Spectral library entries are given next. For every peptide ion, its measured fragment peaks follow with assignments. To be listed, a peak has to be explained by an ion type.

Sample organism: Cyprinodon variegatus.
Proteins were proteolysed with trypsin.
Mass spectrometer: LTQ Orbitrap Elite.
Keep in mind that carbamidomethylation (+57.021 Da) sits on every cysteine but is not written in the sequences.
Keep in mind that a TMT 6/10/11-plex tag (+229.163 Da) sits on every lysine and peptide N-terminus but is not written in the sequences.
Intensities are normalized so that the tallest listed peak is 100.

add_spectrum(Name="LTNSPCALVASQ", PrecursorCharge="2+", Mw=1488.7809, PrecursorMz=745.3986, msms=[(147.076, 8, "y1+"), (230.170, 100, "cleaved tag"), (315.260, 27, "a1+"), (343.254, 54, "b1+"), (558.345, 11, "b3+"), (645.377, 23, "b4+"), (902.455, 10, "b6+"), (973.495, 12, "b7+")])
Posterior probability: 0.99

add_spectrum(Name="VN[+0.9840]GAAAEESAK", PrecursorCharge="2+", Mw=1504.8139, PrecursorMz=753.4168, msms=[(230.170, 100, "cleaved tag"), (301.244, 20, "a1+"), (329.239, 16, "b1+"), (376.277, 29, "y1+"), (444.266, 69, "b2+"), (447.316, 7, "y2+"), (534.347, 10, "y3+"), (643.360, 6, "b5+"), (714.399, 7, "b6+"), (972.475, 6, "b8+"), (1062.557, 21, "y9+"), (1177.588, 15, "y10+")])
Posterior probability: 0.99

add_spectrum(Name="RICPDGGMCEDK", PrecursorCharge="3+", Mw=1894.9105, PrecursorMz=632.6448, msms=[(104.053, 13, "imm(M)"), (133.043, 18, "imm(C(cam))"), (230.170, 100, "cleaved tag"), (376.275, 35, "y1+"), (482.329, 17, "b2-NH3+"), (491.303, 24, "y2+"), (620.346, 26, "y3+"), (642.360, 26, "b3-NH3+"), (780.378, 23, "y4+"), (854.438, 10, "b5-NH3+"), (871.465, 57, "b5+"), (928.487, 20, "b6+"), (957.508, 20, "a7+"), (968.479, 11, "b7-NH3+"), (985.503, 28, "b7+")])
Posterior probability: 0.99